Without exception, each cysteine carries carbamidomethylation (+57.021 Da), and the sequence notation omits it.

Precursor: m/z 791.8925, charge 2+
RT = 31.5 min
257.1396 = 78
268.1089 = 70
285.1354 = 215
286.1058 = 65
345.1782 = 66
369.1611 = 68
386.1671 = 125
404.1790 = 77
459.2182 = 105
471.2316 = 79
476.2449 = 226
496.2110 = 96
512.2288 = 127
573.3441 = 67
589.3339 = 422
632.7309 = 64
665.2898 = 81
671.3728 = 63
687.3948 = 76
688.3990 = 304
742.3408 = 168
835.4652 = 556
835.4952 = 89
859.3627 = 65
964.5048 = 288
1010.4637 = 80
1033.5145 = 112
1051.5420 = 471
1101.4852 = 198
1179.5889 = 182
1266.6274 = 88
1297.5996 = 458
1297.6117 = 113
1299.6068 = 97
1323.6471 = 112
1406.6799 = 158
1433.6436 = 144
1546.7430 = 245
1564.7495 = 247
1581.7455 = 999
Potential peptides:
1) GTTGSQSEFVINNTK: 0.99
PTMs: none; Calculated monoisotopic mass: 1581.7635 Da; Cleavages seen: 9 of 14; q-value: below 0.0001; Source protein: Filamin B (flnbl, A0A8D0APV4); Location: 2414-2428
Identified fragments: 345.1782 (y3-NH3), 386.1671 (b5-H2O), 404.1790 (b5), 459.2182 (y4-NH3), 476.2449 (y4), 589.3339 (y5), 671.3728 (y6-NH3), 688.3990 (y6), 835.4652 (y7), 964.5048 (y8), 1033.5145 (y9-H2O), 1051.5420 (y9), 1179.5889 (y10), 1266.6274 (y11), 1323.6471 (y12), 1406.6799 (y13-H2O)

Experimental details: The proteins underwent trypsin digestion. Analysis was carried out on timsTOF Pro.